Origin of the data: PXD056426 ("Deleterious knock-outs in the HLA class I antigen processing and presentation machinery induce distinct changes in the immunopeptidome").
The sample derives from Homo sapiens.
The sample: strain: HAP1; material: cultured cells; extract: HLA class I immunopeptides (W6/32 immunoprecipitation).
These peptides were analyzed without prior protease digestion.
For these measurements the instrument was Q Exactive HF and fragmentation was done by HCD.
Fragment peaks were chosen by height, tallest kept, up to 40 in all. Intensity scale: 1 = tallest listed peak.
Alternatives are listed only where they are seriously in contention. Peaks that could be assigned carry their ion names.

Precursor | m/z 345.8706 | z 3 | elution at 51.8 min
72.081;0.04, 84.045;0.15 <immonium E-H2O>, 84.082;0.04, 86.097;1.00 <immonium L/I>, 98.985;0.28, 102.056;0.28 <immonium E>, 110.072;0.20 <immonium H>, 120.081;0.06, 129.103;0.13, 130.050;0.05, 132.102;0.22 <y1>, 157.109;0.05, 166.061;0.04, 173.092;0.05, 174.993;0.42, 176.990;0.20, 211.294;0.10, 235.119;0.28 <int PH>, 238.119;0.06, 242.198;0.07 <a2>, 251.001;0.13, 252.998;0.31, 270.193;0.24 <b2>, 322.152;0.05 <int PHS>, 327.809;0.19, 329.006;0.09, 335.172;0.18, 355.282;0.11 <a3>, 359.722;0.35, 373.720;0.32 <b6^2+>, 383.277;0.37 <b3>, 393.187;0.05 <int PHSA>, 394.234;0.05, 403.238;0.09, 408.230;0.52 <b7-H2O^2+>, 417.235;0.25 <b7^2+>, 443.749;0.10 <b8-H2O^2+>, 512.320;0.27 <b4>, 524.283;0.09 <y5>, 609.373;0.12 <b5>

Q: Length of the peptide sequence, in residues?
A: Residue count: 9.

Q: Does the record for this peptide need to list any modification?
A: No, there is none to report.

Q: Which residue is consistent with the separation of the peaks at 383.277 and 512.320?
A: Subtraction gives 129.043, which matches the residue mass of glutamate (E) (129.043).

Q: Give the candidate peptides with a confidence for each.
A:
#1 RILEPHSAL (confidence 0.99)

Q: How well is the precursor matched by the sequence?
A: Error in ppm: +2.6 (calculated m/z 345.8697).